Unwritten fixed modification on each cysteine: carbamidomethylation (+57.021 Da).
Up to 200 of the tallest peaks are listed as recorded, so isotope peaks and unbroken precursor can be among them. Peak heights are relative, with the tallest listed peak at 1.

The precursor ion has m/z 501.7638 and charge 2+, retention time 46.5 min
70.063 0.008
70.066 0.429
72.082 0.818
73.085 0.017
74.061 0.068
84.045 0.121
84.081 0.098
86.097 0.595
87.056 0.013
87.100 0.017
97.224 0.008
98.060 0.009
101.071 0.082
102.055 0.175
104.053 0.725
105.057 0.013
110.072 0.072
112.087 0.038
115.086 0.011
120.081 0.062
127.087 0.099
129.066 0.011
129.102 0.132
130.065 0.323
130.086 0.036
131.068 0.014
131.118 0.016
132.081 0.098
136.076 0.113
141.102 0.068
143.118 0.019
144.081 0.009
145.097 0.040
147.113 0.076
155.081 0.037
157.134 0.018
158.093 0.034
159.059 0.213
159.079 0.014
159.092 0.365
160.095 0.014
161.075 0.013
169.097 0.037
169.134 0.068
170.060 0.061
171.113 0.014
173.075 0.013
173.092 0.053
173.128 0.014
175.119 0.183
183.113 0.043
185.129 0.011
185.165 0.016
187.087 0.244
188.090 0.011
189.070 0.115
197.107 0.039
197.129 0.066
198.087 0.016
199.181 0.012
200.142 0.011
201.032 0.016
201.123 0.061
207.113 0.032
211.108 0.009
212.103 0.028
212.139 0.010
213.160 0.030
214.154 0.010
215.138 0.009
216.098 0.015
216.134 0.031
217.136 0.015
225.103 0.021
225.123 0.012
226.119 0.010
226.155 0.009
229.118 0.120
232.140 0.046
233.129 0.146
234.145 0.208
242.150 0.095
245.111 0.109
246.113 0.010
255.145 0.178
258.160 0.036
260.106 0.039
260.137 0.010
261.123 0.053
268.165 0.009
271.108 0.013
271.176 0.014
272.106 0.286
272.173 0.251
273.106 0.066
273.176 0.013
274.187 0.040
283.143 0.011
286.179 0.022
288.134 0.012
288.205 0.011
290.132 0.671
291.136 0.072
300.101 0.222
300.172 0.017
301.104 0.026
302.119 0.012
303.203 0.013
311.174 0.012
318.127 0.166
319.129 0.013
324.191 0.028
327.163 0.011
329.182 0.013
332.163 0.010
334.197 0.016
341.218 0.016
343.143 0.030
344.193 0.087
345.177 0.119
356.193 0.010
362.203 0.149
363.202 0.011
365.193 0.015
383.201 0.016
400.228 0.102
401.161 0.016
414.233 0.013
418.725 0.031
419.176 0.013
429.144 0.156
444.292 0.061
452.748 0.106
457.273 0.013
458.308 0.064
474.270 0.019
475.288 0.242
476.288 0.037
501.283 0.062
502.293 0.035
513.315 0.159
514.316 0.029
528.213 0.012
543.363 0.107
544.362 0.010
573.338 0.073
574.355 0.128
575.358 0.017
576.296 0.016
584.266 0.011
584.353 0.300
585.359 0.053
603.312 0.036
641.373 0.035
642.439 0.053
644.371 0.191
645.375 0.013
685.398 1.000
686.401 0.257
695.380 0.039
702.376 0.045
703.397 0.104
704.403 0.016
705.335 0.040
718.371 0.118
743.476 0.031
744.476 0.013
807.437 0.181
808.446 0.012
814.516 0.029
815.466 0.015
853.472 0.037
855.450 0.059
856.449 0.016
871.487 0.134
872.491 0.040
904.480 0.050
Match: MWTALQPR [secure]
Chemical formula: C45H71N13O11S | Monoisotopic mass: 1001.5117 Da | Error: +1.4 ppm | Share of listed intensity explained: 45% | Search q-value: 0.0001 | Source protein: Aminotransferase, class V (MXAN_5155, Q1D215) | Order not fixed by the main ion series: none
Peak annotations:
70.066: imm(P)
74.061: imm(T)
84.045: imm(Q-NH3)
86.097: imm(L/I)
87.100: imm(L/I) isotope
101.071: imm(Q)
104.053: imm(M)
105.057: imm(M) isotope
112.087: imm(R-NH3)
145.097: int TA-CO
155.081: int TA-H2O
157.134: int AL-CO
158.093: y1-NH3
159.092: imm(W)
160.095: imm(W) isotope
173.092: int TA
175.119: y1
185.129: int AL
214.154: int LQ-CO
226.119: int QP
242.150: int LQ
255.145: y2-NH3
260.137: int WT-CO
272.173: y2
273.176: y2 isotope
288.134: int WT
290.132: a2
291.136: a2 isotope
318.127: b2
319.129: b2 isotope
334.197: y6-H2O++
383.201: y3-NH3
400.228: y3
401.161: b3-H2O
414.233: int TALQ
419.176: b3
513.315: y4
514.316: y4 isotope
584.353: y5
585.359: y5 isotope
685.398: y6
686.401: y6 isotope
853.472: y7-H2O
871.487: y7
872.491: y7 isotope
Likely also present: MGATVVLVGR [z=2] - b2 189.070, y2 232.140, b3 260.106, y4 444.292, y5 543.363, y7 743.476, y8 814.516

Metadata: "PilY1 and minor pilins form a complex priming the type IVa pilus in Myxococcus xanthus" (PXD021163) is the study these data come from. The sample originates from Myxococcus xanthus DK 1622. Experimental condition: strain: DK1622 derivative. Digested with trypsin. The peptides were measured on Q Exactive.